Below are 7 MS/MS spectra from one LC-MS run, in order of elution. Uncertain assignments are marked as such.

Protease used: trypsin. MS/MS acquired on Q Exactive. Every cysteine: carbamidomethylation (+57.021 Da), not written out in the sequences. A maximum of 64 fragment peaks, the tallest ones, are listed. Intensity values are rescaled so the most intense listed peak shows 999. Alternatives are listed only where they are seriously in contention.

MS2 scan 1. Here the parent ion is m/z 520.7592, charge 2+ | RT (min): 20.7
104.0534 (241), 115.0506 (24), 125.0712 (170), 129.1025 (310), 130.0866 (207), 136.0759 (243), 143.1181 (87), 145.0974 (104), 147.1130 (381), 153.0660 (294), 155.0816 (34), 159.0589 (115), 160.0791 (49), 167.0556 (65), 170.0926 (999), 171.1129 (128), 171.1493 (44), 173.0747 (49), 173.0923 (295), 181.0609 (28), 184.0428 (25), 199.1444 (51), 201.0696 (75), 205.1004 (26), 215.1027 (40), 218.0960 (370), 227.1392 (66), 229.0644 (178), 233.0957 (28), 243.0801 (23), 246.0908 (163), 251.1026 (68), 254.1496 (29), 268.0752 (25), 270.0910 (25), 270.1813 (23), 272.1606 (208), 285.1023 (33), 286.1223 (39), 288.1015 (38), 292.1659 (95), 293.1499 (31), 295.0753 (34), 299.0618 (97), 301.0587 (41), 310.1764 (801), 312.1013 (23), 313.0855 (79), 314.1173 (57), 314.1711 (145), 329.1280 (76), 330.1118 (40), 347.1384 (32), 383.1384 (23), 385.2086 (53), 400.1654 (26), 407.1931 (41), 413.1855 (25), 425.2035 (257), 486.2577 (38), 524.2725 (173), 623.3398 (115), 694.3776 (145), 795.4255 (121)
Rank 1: NMTAVVDYK (confidence 0.99)
Order not fixed by the main ion series: N1-M2
Fragment matches:
  104.0534 Imm-M
  129.1025 y1-H2O+
  130.0866 y1-NH3+
  136.0759 Imm-Y
  143.1181 internal-AV-CO
  145.0974 internal-TA-CO
  147.1130 y1+
  155.0816 internal-TA-H2O
  171.1129 internal-AV
  171.1493 internal-VV-CO
  173.0923 internal-TA
  199.1444 internal-VV
  205.1004 internal-MT-CO
  215.1027 internal-VD
  218.0960 a2+
  229.0644 b2-NH3+
  233.0957 internal-MT
  246.0908 b2+
  254.1496 internal-TAV-H2O
  270.1813 internal-AVV
  272.1606 internal-TAV
  292.1659 y2-H2O+
  293.1499 y2-NH3+
  310.1764 y2+
  314.1711 internal-VVD
  329.1280 b3-H2O+
  330.1118 b3-NH3+
  347.1384 b3+
  385.2086 internal-AVVD
  400.1654 b4-H2O+
  407.1931 y3-H2O+
  425.2035 y3+
  524.2725 y4+
  623.3398 y5+
  694.3776 y6+
  795.4255 y7+

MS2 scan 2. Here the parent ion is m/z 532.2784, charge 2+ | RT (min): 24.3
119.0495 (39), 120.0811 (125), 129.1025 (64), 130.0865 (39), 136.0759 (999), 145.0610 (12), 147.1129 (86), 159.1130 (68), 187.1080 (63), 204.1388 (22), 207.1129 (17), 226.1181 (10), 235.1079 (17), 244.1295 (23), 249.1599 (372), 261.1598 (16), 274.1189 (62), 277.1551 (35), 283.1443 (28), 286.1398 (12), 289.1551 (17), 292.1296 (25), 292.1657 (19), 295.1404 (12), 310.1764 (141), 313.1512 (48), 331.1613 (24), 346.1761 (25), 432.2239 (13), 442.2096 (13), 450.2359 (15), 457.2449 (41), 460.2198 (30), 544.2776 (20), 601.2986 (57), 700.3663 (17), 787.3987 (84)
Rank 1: YISVGSFYK (confidence 0.99)
Order not fixed by the main ion series: Y1-I2
Fragment matches:
  120.0811 Imm-F
  129.1025 y1-H2O+
  130.0865 y1-NH3+
  136.0759 Imm-Y
  145.0610 internal-GS
  147.1129 y1+
  159.1130 internal-SV-CO
  187.1080 internal-SV
  207.1129 internal-SF-CO
  226.1181 internal-SVG-H2O
  235.1079 internal-SF
  244.1295 internal-SVG
  249.1599 a2+
  274.1189 internal-GSF-H2O
  277.1551 b2+
  292.1296 internal-GSF
  292.1657 y2-H2O+
  310.1764 y2+
  331.1613 internal-SVGS
  346.1761 b3-H2O+
  457.2449 y3+
  544.2776 y4+
  601.2986 y5+
  700.3663 y6+
  787.3987 y7+

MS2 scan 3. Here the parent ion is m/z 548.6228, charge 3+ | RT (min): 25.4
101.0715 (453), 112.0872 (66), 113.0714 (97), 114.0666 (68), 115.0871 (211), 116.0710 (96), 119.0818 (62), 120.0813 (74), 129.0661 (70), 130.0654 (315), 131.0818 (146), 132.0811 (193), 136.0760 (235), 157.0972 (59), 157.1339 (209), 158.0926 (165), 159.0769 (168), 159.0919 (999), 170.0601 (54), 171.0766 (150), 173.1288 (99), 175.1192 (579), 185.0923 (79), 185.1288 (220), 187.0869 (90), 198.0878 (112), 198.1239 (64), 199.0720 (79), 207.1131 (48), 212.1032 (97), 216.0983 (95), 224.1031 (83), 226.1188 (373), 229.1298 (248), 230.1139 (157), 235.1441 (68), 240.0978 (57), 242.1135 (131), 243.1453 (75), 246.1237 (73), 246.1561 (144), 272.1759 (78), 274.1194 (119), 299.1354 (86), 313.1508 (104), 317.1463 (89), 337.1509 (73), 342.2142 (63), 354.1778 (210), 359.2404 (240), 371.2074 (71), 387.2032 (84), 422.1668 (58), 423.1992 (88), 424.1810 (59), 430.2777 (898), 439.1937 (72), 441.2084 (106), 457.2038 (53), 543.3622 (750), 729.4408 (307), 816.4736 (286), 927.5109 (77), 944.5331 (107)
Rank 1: ASTQSPQQSWLAIAR (confidence 0.99)
Order not fixed by the main ion series: A1-S2, T3-Q7
Fragment matches:
  101.0715 Imm-Q
  112.0872 Imm-R-NH3
  131.0818 a2+
  157.0972 internal-SP-CO
  157.1339 internal-LA-CO
  158.0926 y1-NH3+
  159.0769 b2+
  159.0919 Imm-W
  175.1192 y1+
  185.0923 internal-SP
  185.1288 internal-LA
  198.0878 internal-QS-H2O
  198.1239 internal-PQ-CO
  212.1032 internal-TQ-H2O
  216.0983 internal-QS
  226.1188 internal-PQ
  229.1298 y2-NH3+
  230.1139 internal-TQ
  242.1135 b3-H2O+
  246.1237 internal-SW-CO
  246.1561 y2+
  274.1194 internal-SW
  299.1354 internal-STQ-H2O
  313.1508 internal-QSP
  317.1463 internal-STQ
  342.2142 y3-NH3+
  354.1778 internal-PQQ
  359.2404 y3+
  371.2074 internal-WLA
  387.2032 internal-SWL
  430.2777 y4+
  441.2084 internal-QSPQ
  457.2038 b5-H2O+
  543.3622 y5+
  729.4408 y6+
  816.4736 y7+
  927.5109 y8-NH3+
  944.5331 y8+

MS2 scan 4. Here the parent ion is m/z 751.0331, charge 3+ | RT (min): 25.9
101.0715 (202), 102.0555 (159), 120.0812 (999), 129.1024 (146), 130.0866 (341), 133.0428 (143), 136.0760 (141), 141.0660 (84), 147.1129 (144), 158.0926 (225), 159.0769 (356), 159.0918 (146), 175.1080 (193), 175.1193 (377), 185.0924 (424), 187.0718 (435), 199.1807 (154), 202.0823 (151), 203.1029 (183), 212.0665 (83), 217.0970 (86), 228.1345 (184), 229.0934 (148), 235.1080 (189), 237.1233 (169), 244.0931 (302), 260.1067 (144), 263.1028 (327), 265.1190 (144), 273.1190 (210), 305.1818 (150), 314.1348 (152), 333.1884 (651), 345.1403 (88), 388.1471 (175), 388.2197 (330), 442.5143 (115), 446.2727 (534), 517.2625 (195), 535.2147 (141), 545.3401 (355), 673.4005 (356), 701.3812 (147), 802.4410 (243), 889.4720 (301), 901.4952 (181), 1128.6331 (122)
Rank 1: FDSNACVLLNNNSEQVIGTR (confidence 0.90)
Order not fixed by the main ion series: F1-D2, S3-A5, C6-N12, G18-T19
Fragment matches:
  101.0715 Imm-Q
  102.0555 Imm-E
  120.0812 Imm-F
  133.0428 Imm-C(cam)
  141.0660 internal-GT-H2O
  158.0926 y1-NH3+
  159.0769 internal-GT
  175.1193 y1+
  202.0823 internal-SN
  228.1345 internal-LN
  229.0934 internal-NN
  235.1080 a2+
  260.1067 internal-CV
  263.1028 b2+
  273.1190 internal-SNA
  333.1884 y3+
  345.1403 internal-SEQ
  388.1471 internal-DSNA
  446.2727 y4+
  535.2147 b5+
  545.3401 y5+
  673.4005 y6+
  802.4410 y7+
  889.4720 y8+

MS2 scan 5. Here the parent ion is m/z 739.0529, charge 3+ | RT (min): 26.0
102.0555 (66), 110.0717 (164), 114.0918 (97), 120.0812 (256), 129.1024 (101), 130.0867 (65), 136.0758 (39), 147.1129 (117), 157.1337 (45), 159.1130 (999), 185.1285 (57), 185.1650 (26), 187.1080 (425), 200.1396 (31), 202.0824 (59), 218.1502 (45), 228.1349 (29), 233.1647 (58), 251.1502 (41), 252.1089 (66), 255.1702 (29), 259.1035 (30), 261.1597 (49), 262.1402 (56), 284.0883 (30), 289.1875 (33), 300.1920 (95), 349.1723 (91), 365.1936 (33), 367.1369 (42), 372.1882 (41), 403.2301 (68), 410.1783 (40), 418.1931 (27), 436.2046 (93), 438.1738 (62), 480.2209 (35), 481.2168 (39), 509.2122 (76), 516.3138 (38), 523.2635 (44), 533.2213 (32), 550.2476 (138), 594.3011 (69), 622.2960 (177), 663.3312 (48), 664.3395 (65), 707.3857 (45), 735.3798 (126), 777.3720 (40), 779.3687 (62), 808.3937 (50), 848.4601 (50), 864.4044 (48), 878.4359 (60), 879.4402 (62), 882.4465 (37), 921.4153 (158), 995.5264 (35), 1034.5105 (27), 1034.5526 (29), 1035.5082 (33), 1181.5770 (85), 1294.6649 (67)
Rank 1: SVLAADNHLIFIGSNINSSDK (confidence 0.99)
Order not fixed by the main ion series: S1-V2, A4-H8, I12-G13
Fragment matches:
  110.0717 Imm-H
  120.0812 Imm-F
  129.1024 y1-H2O+
  130.0867 y1-NH3+
  147.1129 y1+
  157.1337 internal-LA-CO
  159.1130 a2+
  185.1285 internal-LA
  187.1080 b2+
  200.1396 internal-NI-CO
  202.0824 internal-SN
  228.1349 internal-NI
  233.1647 internal-IF-CO
  251.1502 internal-HL
  252.1089 internal-NH
  259.1035 internal-GSN
  261.1597 internal-IF
  262.1402 y2+
  300.1920 b3+
  349.1723 y3+
  365.1936 internal-NHL
  367.1369 internal-DNH
  372.1882 internal-IGSN
  418.1931 y4-H2O+
  436.2046 y4+
  438.1738 internal-ADNH
  480.2209 internal-DNHL
  533.2213 y5-NH3+
  550.2476 y5+
  663.3312 y6+
  777.3720 y7+
  808.3937 b8+
  864.4044 y8+
  878.4359 y16-H2O++
  1034.5105 y10+
  1035.5082 y10+ M+1
  1181.5770 y11+
  1294.6649 y12+

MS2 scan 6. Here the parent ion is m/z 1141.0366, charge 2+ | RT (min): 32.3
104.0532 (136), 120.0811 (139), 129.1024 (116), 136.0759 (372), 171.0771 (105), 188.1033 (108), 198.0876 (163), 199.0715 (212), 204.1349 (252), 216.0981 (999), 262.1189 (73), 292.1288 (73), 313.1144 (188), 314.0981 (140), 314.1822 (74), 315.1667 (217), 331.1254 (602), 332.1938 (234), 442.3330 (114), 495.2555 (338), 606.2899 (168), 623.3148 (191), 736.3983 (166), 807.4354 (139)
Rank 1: NTDMFGYVDGLNFALQYQGK (confidence 0.90)
Order not fixed by the main ion series: N1-T2, M4-F13, G19-K20
Fragment matches:
  104.0532 Imm-M
  120.0811 Imm-F
  129.1024 y1-H2O+
  136.0759 Imm-Y
  188.1033 a2+
  198.0876 b2-H2O+
  199.0715 b2-NH3+
  204.1349 y2+
  216.0981 b2+
  262.1189 internal-NF
  292.1288 internal-QY
  313.1144 b3-H2O+
  314.0981 b3-NH3+
  314.1822 y3-H2O+
  315.1667 y3-NH3+
  331.1254 b3+
  332.1938 y3+
  495.2555 y4+
  606.2899 y5-NH3+
  623.3148 y5+
  736.3983 y6+
  807.4354 y7+

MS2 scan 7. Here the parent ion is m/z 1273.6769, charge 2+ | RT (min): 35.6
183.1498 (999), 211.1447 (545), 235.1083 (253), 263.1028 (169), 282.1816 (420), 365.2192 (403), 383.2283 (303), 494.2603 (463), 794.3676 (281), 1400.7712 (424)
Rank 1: DFTPIATTIADPVVLVVNADSPYK (confidence 0.60)
Fragment matches:
  235.1083 a2+
  263.1028 b2+
  282.1816 internal-PIA
  383.2283 internal-TPIA
  494.2603 y4+
  794.3676 y7+
  1400.7712 y13+